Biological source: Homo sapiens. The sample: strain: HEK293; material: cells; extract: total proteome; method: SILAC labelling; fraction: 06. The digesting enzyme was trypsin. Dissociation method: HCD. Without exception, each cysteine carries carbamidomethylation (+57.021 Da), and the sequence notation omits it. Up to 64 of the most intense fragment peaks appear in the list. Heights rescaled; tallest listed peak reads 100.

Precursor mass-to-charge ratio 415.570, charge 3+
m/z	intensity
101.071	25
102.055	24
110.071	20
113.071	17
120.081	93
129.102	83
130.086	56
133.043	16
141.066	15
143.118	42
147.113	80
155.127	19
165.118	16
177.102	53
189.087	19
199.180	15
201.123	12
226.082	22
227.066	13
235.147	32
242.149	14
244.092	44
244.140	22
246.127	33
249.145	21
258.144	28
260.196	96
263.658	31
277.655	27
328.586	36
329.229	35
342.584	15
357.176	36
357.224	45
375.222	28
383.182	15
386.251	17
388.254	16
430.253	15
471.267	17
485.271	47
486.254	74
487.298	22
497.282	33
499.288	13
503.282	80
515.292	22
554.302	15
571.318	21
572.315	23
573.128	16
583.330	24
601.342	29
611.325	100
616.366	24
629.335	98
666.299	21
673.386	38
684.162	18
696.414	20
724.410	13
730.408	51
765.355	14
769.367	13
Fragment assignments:
ion	m/z
y1	147.113
y2	260.196
y3	375.222
y4	503.282
y5	616.366
y6	673.386
y7	730.408
b2	244.140
b3	357.224
b5	515.292
b6	572.315
b7	629.335
y1-H2O	129.102
y1-NH3	130.086
y4-H2O	485.271
y4-NH3	486.254
b5-H2O	497.282
b5-H2O^2+	249.145
b6-H2O	554.302
b6-H2O^2+	277.655
b7-H2O	611.325
b8-H2O	724.410
a3	329.229
a5	487.298
a7	601.342
internal SI	201.123
internal IQ	242.149
internal QD	244.092
internal SIG	258.144
internal IQD	357.176
Q immonium	101.071
ID: RSIGTGGIQDLK
Certainty: 0.99
Also possible: -
Modifications: none; Calculated mass: 1243.6884 Da; Intensity explained: 63%; Bonds covered: 9 of 11; Source protein: Exocyst complex component 5 (EXOC5, O00471); Position in protein: 377-388; Neutral mass: 1243.688 Da; Residues whose order the peaks leave open: R1-S2, G4-T5